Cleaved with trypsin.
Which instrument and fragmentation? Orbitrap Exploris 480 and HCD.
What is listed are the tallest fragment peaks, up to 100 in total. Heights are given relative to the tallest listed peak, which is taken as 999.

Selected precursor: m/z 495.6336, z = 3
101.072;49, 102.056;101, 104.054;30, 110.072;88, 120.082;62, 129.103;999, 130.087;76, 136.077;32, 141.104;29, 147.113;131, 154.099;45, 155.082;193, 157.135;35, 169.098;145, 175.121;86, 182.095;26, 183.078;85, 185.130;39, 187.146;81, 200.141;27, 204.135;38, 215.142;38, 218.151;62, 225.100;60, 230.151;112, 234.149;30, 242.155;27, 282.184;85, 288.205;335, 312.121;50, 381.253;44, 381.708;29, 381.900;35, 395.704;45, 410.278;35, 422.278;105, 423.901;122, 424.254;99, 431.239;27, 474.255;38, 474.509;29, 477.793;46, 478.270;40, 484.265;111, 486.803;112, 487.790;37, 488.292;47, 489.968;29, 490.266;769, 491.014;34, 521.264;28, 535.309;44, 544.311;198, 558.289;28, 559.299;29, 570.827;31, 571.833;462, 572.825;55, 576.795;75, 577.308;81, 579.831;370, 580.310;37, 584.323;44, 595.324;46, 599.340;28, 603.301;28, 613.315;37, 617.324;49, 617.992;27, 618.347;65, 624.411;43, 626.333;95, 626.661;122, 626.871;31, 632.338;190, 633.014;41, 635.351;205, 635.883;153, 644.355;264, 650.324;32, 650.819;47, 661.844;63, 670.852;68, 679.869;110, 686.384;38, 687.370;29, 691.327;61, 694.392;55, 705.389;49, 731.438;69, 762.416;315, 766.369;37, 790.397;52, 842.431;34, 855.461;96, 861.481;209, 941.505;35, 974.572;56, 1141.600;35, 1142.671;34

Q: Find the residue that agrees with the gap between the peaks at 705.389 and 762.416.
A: A difference of 57.027 is observed; it matches glycine (G), residue mass 57.021.

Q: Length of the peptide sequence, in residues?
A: Length: 14 residues.

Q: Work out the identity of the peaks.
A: {"y1": 175.121, "a2": 187.146, "b2": 215.142, "internal-PAI": 282.184, "y2": 288.205, "internal-PAIV": 381.253, "y7^2": 381.708, "internal-KPAI": 410.278, "b4-H2O": 422.278, "y12^3": 424.254, "y8^2": 431.239, "b10^2": 477.793, "y9^2": 487.790, "precursor-NH3^3": 489.968, "y11^2": 571.833, "b12^2": 599.340, "y5": 618.347, "b6": 624.411, "y12-H2O^2": 626.871, "y12^2": 635.883, "y6-H2O": 687.370, "y6": 705.389, "y7": 762.416, "y8": 861.481, "y9": 974.572, "y11": 1142.671}

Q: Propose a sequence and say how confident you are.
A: LTKPAIVGSSKDIR (prob. 99%)